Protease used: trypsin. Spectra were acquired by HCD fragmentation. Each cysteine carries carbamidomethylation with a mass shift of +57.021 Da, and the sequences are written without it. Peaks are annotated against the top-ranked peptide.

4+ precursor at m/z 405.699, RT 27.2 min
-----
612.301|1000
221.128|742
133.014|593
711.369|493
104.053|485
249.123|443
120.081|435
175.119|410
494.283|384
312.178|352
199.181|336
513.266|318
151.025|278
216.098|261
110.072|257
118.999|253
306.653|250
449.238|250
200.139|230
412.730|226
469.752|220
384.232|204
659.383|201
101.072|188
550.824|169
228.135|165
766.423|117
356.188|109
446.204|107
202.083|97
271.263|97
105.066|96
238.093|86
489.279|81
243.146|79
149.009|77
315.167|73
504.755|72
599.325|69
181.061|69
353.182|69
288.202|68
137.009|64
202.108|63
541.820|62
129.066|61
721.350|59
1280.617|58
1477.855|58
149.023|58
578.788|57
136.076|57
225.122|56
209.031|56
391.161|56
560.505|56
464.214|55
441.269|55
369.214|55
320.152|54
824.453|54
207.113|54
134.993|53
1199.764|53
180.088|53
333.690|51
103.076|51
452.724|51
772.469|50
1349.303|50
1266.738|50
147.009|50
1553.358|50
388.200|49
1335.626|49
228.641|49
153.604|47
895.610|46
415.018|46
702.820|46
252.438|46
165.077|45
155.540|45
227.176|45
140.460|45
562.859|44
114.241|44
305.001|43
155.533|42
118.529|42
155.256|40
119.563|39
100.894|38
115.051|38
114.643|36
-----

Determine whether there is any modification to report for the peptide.
None to report.

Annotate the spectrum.
101.072 = immonium Q | 104.053 = immonium M | 110.072 = immonium H | 120.081 = immonium F | 136.076 = immonium Y | 175.119 = y1+ | 200.139 = internal NL-CO | 202.083 = internal SN | 216.098 = internal SQ | 221.128 = a2+ | 225.122 = y3++ | 228.135 = internal NL | 249.123 = b2+ | 306.653 = y4++ | 312.178 = y2+ | 315.167 = internal SNL | 356.188 = y5++ | 412.730 = y6++ | 446.204 = b4-H2O+ | 449.238 = y3+ | 464.214 = b4+ | 469.752 = y7++ | 504.755 = y8-NH3++ | 513.266 = y8++ | 578.788 = y9++ | 612.301 = y4+ | 711.369 = y5+ | 824.453 = y6+

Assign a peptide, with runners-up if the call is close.
#1 TFSQMSNLVYHHR	99%

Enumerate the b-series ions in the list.
b2 and b4.

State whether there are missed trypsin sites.
No.

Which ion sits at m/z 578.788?
m/z 578.788, ion y9++, the last 9 residues (MSNLVYHHR), charge 2+.